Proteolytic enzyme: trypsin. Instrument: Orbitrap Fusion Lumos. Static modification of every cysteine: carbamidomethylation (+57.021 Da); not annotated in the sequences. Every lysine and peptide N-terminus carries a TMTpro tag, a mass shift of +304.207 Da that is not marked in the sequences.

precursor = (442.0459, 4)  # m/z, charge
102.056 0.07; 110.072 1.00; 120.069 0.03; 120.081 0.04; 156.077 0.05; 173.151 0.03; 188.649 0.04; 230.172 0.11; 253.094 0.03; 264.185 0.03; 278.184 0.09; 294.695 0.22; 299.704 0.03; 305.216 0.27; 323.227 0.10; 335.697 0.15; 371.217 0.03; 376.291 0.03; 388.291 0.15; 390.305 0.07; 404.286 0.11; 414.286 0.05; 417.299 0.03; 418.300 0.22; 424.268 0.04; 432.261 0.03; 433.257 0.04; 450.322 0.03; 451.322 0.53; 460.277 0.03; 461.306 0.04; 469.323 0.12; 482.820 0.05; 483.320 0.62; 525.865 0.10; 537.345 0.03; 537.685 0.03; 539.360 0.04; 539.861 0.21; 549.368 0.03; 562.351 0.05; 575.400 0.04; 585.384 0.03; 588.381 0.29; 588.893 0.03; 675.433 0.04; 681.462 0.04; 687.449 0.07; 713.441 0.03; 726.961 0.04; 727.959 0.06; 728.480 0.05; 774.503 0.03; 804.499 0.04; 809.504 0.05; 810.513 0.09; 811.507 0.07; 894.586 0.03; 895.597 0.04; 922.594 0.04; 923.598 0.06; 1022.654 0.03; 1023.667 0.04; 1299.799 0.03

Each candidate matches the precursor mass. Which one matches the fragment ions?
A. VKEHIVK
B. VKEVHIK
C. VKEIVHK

Result: C, VKEIVHK.

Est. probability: 0.95
Explained peaks:
| m/z | ion |
|---|---|
| 110.072 | immonium H |
| 483.320 | b3++ |
| 451.322 | y1 |
| 588.381 | y2 |
| 305.216 | cleaved tag |
| 294.695 | y2++ |
| 539.861 | b4++ |
| 404.286 | b1 |
| 687.449 | y3 |
| 102.056 | immonium E |
| 562.351 | internal-KE |
| 376.291 | a1 |